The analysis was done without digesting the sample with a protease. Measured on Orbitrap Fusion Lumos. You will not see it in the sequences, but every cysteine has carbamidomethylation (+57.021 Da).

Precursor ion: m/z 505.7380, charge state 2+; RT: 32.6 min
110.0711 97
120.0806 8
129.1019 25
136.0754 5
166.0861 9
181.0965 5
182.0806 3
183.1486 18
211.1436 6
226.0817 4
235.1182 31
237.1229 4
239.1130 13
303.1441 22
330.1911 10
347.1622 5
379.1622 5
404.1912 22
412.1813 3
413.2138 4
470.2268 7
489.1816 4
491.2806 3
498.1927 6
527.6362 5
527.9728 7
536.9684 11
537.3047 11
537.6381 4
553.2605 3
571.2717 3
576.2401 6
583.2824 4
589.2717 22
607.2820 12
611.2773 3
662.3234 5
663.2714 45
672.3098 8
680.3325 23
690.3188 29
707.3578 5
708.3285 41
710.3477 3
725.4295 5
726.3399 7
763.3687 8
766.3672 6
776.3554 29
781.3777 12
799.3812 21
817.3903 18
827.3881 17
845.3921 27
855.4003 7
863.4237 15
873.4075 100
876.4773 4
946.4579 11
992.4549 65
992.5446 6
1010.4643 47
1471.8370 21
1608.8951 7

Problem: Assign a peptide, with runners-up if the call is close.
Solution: HPISGDTHF (99%)

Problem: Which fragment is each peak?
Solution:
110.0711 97 immonium H
120.0806 8 immonium F
129.1019 25 ?
136.0754 5 ?
166.0861 9 y1+
181.0965 5 ?
182.0806 3 ?
183.1486 18 int PI-CO
211.1436 6 int PI
226.0817 4 ?
235.1182 31 b2+
237.1229 4 ?
239.1130 13 int TH
303.1441 22 y2+
330.1911 10 b3-H2O+
347.1622 5 ?
379.1622 5 ?
404.1912 22 y3+
412.1813 3 ?
413.2138 4 ?
470.2268 7 int PISGD
489.1816 4 ?
491.2806 3 ?
498.1927 6 ?
527.6362 5 ?
527.9728 7 ?
536.9684 11 ?
537.3047 11 ?
537.6381 4 ?
553.2605 3 ?
571.2717 3 int PISGDT
576.2401 6 y5+
583.2824 4 ?
589.2717 22 b6-H2O+
607.2820 12 b6+
611.2773 3 ?
662.3234 5 ?
663.2714 45 y6+
672.3098 8 ?
680.3325 23 a7+
690.3188 29 b7-H2O+
707.3578 5 ?
708.3285 41 b7+
710.3477 3 ?
725.4295 5 ?
726.3399 7 ?
763.3687 8 ?
766.3672 6 ?
776.3554 29 y7+
781.3777 12 ?
799.3812 21 ?
817.3903 18 a8+
827.3881 17 ?
845.3921 27 b8+
855.4003 7 y8-H2O+
863.4237 15 ?
873.4075 100 y8+
876.4773 4 ?
946.4579 11 ?
992.4549 65 ?
992.5446 6 ?
1010.4643 47 parent+
1471.8370 21 ?
1608.8951 7 ?

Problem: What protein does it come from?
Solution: Matrix metalloproteinase-25 (MMP25, Q9NPA2, Homo sapiens), residues 201 to 209.